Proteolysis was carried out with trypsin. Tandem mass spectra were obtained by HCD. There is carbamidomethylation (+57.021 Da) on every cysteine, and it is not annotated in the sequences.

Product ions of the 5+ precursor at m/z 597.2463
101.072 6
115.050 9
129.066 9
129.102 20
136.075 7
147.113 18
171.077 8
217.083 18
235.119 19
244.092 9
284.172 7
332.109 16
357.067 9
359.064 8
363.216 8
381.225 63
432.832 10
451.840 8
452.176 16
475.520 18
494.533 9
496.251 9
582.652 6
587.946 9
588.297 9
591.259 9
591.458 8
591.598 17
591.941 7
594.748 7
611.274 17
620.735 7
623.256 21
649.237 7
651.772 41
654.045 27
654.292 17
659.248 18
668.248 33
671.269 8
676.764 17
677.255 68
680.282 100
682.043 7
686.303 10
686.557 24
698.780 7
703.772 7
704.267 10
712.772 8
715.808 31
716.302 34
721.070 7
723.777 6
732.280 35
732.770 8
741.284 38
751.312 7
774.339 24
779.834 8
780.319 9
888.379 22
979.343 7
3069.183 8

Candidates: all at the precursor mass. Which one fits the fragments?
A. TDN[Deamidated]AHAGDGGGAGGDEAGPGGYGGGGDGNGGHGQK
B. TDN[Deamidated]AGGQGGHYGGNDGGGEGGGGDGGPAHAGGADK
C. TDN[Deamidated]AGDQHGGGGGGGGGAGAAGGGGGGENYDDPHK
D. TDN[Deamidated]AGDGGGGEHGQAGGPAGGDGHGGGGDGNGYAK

(C)
Matched fragment ions of the b and y series: 3 for A, 3 for B, 19 for C and 3 for D.

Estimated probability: 0.98
Peak annotations:
immonium Q 101.072
int(GG) 115.050
int(AG) 129.066
y(1)-H2O 129.102
immonium Y 136.075
y(1) 147.113
b(2) 217.083
int(PH) 235.119
int(DQ) 244.092
y(2) 284.172
b(3) 332.109
y(3)-H2O 363.216
y(3) 381.225
y(4) 496.251
y(11) 2+ 594.748
y(5) 611.274
y(12) 2+ 623.256
y(13) 2+ 651.772
b(17)-H2O 2+ 668.248
y(14)-H2O 2+ 671.269
b(17) 2+ 677.255
y(14) 2+ 680.282
b(18)-H2O 2+ 703.772
b(18)-NH3 2+ 704.267
b(18) 2+ 712.772
y(15) 2+ 715.808
b(19)-H2O 2+ 732.280
b(19)-NH3 2+ 732.770
b(19) 2+ 741.284
y(16) 2+ 751.312
y(6) 774.339
y(17) 2+ 779.834
y(7) 888.379